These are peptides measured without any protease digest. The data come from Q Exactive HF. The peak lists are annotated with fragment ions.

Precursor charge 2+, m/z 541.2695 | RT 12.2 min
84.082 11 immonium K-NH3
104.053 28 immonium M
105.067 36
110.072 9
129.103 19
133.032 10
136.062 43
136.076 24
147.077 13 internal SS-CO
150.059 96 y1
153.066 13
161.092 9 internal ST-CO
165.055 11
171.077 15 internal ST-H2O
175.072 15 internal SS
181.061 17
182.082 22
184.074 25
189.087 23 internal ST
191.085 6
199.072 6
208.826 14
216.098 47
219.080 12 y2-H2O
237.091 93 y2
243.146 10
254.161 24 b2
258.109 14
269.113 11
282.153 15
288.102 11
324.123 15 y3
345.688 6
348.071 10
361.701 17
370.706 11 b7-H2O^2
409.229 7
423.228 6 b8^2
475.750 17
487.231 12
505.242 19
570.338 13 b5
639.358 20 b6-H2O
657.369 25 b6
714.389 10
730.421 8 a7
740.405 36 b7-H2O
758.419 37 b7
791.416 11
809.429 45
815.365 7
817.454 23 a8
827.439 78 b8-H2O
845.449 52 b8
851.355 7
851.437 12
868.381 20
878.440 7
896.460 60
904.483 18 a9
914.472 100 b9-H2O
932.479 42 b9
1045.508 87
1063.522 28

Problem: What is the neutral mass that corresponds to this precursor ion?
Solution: 1080.524 Da, i.e. (m/z − 1.00728) × 2.

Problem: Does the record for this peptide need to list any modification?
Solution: Nope.

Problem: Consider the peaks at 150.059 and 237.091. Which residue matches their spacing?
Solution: The observed gap, 87.032, agrees with the residue mass of serine (S), 87.032.

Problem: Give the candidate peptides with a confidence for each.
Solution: RPKSTSTSSM
Probability: 0.99

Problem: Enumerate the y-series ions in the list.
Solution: y1, y2 and y3.